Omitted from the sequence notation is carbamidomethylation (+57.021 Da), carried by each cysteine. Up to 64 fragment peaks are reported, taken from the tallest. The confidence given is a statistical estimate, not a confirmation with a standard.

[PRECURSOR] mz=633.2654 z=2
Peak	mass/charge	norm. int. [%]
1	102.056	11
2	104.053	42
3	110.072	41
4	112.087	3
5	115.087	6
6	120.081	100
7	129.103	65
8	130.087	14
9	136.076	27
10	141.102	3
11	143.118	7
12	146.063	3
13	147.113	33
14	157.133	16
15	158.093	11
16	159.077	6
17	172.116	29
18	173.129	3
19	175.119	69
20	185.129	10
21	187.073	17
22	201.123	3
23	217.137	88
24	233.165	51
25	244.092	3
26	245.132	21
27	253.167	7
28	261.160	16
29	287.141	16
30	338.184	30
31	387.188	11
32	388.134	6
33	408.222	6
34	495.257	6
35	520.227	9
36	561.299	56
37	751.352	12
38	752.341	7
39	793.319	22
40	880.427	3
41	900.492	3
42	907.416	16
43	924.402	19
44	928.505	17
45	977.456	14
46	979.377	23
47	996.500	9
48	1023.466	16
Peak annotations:
* 147.113 = y1
* 520.227 = y4
* 793.319 = y7
* 979.377 = y9
* 287.141 = b2
* 129.103 = y1-H2O
* 130.087 = y1-NH3
* 387.188 = y3-H2O
* 146.063 = a1
* 102.056 = E immonium
* 104.053 = M immonium
Ranking:
  [Acetyl]-MIADGSEDEEK (90%)
Molecular formula: C50H80N12O24S
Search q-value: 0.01
Precursor neutral mass: 1264.516 Da

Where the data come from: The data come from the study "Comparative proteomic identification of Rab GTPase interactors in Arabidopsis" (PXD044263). Sample from Arabidopsis thaliana. The study sought candidate interactors of post-Golgi Rab GTPases in Arabidopsis roots. GFP-tagged RAB-A5c, RAB-A2a and RAB-G3f were pulled down with anti-GFP beads from crosslinked microsomes, with untagged wild-type Col-0 plants as control, about three replicates per line. Interactor lists were ranked by comparing the proteomes. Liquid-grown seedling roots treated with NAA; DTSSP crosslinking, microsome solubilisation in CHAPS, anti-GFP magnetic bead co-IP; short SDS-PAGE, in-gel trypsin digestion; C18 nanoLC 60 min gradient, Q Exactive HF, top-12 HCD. Recorded for this sample: strain: Col-0; material: roots; treatment: naphthyl acetic acid; dose: 5 µM; time: 3 days after treatment (17 days growth); medium: 0.3x Murashige and Skoog, 1% sucrose, liquid; extract: anti-GFP co-immunoprecipitation of crosslinked microsomes. Peptides were generated by digestion with trypsin.